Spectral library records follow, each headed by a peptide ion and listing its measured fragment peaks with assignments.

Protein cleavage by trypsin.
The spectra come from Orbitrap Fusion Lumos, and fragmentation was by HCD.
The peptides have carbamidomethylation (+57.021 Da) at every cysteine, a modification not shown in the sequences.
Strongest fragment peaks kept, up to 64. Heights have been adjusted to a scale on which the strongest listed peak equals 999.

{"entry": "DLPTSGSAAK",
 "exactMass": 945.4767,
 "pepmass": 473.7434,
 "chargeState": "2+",
 "mz": [720.348, 718.368, 715.355, 714.353, 700.358, 698.328, 658.312, 631.301, 630.319, 621.316, 619.300, 603.306, 591.306, 572.264, 554.255, 544.270, 520.270, 504.275, 502.259, 501.228, 483.217, 465.207, 442.238, 433.238, 430.191, 418.239, 414.723, 414.222, 412.180, 406.212, 392.213, 391.711, 376.217, 374.166, 361.217, 359.688, 358.182, 357.680, 356.154, 350.682, 349.668, 349.167, 341.678, 289.186, 288.202, 271.175, 269.127, 268.128, 262.149, 229.117, 218.149, 203.138, 201.122, 199.179, 199.107, 197.102, 183.112, 181.096, 175.118, 171.112, 147.112, 141.101, 130.085, 129.101],
 "intensity": [81, 662, 330, 111, 100, 32, 48, 166, 27, 716, 30, 76, 26, 61, 44, 35, 566, 81, 38, 68, 60, 33, 101, 100, 33, 141, 916, 86, 33, 29, 304, 40, 38, 34, 34, 782, 625, 181, 36, 27, 81, 28, 45, 46, 60, 26, 80, 28, 42, 93, 77, 48, 999, 103, 113, 30, 64, 26, 69, 204, 63, 34, 27, 66],
 "label": ["", "y8", "", "", "y8-H2O", "", "", "", "", "y7", "", "y7-H2O", "", "", "", "", "y6", "", "y6-H2O", "PTSGSA internal", "", "", "", "y5", "PTSGS internal", "", "", "", "", "", "", "", "y4", "", "", "y8(2+)", "", "", "", "y8-H2O(2+)", "", "", "", "y3", "", "y3-H2O", "", "", "", "b2", "y2", "", "a2", "", "PT internal", "", "", "PT-H2O internal", "", "PT-CO internal", "y1", "", "y1-NH3", "y1-H2O"]}
Confidence in the match: very strong, 99%

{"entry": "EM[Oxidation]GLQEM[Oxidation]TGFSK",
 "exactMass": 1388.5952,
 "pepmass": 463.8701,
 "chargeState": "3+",
 "mz": [1162.829, 862.387, 844.368, 785.850, 764.295, 759.412, 704.291, 680.265, 622.315, 593.113, 558.215, 553.292, 539.279, 521.269, 447.190, 438.232, 429.178, 423.194, 419.195, 415.226, 401.182, 391.165, 381.212, 345.521, 336.102, 334.103, 316.094, 306.413, 277.084, 273.463, 269.207, 263.101, 259.073, 258.107, 255.168, 252.095, 241.080, 235.106, 234.143, 216.133, 213.086, 201.122, 195.075, 188.530, 181.600, 178.049, 175.118, 171.112, 167.080, 149.711, 149.705, 149.690, 147.112, 143.117, 136.075, 133.331, 130.085, 129.101, 129.093, 129.065, 128.070],
 "intensity": [111, 170, 135, 115, 125, 325, 127, 117, 178, 115, 109, 108, 557, 197, 155, 604, 250, 120, 146, 174, 356, 105, 251, 108, 176, 113, 999, 105, 144, 93, 106, 244, 395, 120, 92, 99, 199, 498, 512, 182, 154, 353, 651, 89, 163, 99, 186, 185, 291, 99, 122, 257, 173, 472, 74, 73, 200, 305, 66, 72, 72],
 "label": ["", "", "", "", "", "", "b6", "", "y6-CH4SO", "", "b5-NH3", "", "y5", "y5-H2O", "b4", "y4", "b4-H2O", "", "a4", "", "", "", "y3", "", "", "b3", "b3-H2O", "", "b2", "", "", "", "b2-H2O", "", "", "", "", "", "y2", "y2-H2O", "b2-CH4SO", "", "", "", "", "", "", "", "", "", "", "", "y1", "", "", "", "y1-NH3", "y1-H2O", "", "", ""]}
Confidence in the match: very strong, 99%